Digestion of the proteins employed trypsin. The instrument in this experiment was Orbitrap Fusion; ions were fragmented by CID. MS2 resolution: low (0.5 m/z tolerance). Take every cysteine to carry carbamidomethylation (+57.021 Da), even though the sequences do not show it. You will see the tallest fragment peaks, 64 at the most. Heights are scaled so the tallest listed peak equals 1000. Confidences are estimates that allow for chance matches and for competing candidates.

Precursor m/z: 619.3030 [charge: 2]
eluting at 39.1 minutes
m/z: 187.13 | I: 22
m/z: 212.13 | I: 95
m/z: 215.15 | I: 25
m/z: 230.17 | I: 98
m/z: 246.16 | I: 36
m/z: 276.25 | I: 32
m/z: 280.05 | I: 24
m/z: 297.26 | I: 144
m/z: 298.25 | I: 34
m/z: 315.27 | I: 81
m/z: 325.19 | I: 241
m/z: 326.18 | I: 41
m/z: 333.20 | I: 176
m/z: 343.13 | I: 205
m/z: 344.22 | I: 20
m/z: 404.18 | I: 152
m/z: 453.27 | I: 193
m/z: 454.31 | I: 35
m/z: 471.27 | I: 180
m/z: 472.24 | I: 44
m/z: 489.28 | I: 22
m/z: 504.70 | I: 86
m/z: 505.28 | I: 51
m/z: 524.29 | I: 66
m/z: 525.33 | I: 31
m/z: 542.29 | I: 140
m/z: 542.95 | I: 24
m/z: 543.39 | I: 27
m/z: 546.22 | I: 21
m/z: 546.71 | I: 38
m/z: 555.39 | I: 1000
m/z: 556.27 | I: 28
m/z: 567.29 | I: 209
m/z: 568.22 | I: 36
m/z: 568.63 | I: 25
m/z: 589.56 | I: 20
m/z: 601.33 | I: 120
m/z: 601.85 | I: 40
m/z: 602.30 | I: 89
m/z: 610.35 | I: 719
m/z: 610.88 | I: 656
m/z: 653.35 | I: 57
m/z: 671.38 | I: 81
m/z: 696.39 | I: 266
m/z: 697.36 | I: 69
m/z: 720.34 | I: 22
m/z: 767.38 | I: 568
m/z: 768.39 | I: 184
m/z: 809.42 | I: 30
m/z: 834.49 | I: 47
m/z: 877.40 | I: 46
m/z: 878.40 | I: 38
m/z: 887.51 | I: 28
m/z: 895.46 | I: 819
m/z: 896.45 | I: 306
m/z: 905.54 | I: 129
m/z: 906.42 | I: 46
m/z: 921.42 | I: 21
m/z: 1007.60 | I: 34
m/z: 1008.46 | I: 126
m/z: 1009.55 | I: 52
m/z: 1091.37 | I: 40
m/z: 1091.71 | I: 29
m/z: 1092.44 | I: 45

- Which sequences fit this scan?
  {"GATIQAEYAGEK": 0.99}

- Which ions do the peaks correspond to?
  212.13,b(3)-H2O
230.17,b(3)
276.25,y(2)
315.27,a(4) or y(3)-H2O
325.19,b(4)-H2O
333.20,y(3)
343.13,b(4)
404.18,y(4)
453.27,b(5)-H2O
471.27,b(5)
472.24,b(5) iso1
504.70,y(9)^2+
524.29,b(6)-H2O
542.29,b(6)
555.39,y(10)^2+
567.29,y(5)
568.22,y(5) iso1
610.35,p-H2O^2+
653.35,b(7)-H2O
671.38,b(7)
696.39,y(6)
697.36,y(6) iso1
767.38,y(7)
768.39,y(7) iso1
834.49,b(8)
887.51,b(9)-H2O
895.46,y(8)
896.45,y(8) iso1
905.54,b(9)
906.42,b(9) iso1
1008.46,y(9)
1009.55,y(9) iso1